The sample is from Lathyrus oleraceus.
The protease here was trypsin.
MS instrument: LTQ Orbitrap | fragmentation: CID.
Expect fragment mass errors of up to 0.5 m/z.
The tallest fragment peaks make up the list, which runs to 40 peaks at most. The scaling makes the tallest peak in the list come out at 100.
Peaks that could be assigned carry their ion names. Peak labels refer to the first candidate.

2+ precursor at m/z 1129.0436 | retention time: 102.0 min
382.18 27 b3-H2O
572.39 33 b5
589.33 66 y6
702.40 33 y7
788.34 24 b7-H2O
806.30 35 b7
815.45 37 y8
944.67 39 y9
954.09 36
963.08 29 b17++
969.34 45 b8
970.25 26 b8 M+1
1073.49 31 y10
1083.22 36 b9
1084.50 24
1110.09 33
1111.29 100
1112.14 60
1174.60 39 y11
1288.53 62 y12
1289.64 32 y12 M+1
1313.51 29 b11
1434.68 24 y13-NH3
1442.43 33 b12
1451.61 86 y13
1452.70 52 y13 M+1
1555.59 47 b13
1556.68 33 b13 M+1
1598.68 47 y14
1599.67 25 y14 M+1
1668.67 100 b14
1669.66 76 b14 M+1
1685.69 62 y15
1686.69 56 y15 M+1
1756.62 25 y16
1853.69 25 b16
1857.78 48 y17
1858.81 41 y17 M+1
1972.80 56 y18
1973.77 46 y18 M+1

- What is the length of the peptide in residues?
  20 amino acid residues.

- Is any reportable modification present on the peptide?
  The answer is no.

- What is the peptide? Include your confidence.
  HFDTASFYNTEELLGQAVSK
Est. probability: 99%
Not ruled out: -